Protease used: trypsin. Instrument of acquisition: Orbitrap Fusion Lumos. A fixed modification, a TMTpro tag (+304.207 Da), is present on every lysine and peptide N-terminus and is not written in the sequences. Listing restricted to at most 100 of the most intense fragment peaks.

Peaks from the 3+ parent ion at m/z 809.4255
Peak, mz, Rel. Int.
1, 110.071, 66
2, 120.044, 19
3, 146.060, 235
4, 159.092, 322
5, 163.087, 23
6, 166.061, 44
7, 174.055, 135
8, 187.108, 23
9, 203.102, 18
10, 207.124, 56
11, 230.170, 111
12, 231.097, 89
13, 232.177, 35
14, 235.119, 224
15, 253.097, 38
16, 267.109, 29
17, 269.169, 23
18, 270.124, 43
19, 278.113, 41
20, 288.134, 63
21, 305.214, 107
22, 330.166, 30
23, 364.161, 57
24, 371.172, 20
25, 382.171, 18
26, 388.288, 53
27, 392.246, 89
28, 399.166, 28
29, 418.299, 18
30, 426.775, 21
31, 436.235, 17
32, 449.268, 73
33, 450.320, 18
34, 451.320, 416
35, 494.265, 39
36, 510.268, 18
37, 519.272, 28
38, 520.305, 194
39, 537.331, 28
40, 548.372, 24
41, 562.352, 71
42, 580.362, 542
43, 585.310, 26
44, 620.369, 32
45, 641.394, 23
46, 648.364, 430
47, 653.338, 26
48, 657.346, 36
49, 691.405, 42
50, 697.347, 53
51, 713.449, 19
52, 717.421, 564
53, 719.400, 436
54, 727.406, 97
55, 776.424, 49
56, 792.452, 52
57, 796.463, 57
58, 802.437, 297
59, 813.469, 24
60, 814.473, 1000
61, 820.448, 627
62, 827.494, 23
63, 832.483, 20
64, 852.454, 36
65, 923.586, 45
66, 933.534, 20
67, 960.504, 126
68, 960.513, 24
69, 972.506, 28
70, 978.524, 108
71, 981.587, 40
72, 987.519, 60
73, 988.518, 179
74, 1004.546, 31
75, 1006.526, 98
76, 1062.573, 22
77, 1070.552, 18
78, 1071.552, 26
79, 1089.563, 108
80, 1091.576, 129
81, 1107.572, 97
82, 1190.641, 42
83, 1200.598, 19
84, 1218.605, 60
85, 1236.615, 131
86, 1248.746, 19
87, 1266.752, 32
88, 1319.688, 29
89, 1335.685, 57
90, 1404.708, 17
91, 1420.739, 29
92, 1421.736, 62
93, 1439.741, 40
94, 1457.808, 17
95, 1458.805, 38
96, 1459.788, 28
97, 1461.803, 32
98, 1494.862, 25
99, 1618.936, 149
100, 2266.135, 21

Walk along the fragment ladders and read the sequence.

Converting the precursor at m/z 809.4255 (3+) to neutral mass gives 2425.255 Da.

Here is the y series, read from the C-terminus and starting from water plus a proton (19.018):
y1 451.320: +432.302 = K(+304.21)
y2 580.362: +129.042 = E
y3 717.421: +137.059 = H
y4 814.473: +97.052 = P
y5 1004.546: +190.073 = W(+3.99)
y6 1091.576: +87.030 = S
y7 1190.641: +99.065 = V
y8 1319.688: +129.047 = E
y9 1420.739: +101.051 = T
What is left from the last y ion to MH+: 1005.52 = a stretch that the mass alone does not identify

b-ion ladder, read starting at the N-terminus, from a single proton (1.007):
b1 392.246: +391.239 = S with the terminal +304.21
b2 449.268: +57.022 = G
b3 520.305: +71.037 = A
b4 648.364: +128.059 = Q
b5 719.400: +71.036 = A
b6 820.448: +101.048 = T
b7 1006.526: +186.078 = W
b8 1107.572: +101.046 = T
b9 1236.615: +129.043 = E
b10 1335.685: +99.070 = V

We match the spectrum to SGAQATWTEVSW[+3.9949]PHEK, calculated mass 2425.252 Da.

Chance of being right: 0.90
Interpreted peaks:
mz,ion
110.071,imm(H)
159.092,imm(W)
187.108,int VS
203.102,int TE-CO
207.124,int PH-CO
231.097,int TE
235.119,int PH
267.109,int HE
270.124,int TW-H2O
278.113,int SW[+3.9949]
288.134,int TW
305.214,whole tag
330.166,int TEV
364.161,int PHE
392.246,b1+
449.268,b2+
451.320,y1+
494.265,y5-NH3++
520.305,b3+
562.352,y2-H2O+
580.362,y2+
620.369,a4+
648.364,b4+
691.405,a5+
717.421,y3+
719.400,b5+
792.452,a6+
796.463,y4-H2O+
802.437,b6-H2O+
814.473,y4+
820.448,b6+
987.519,y5-NH3+
988.518,b7-H2O+
1004.546,y5+
1006.526,b7+
1089.563,b8-H2O+
1091.576,y6+
1107.572,b8+
1190.641,y7+
1218.605,b9-H2O+
1236.615,b9+
1319.688,y8+
1335.685,b10+
1404.708,b11-H2O+
1420.739,y9+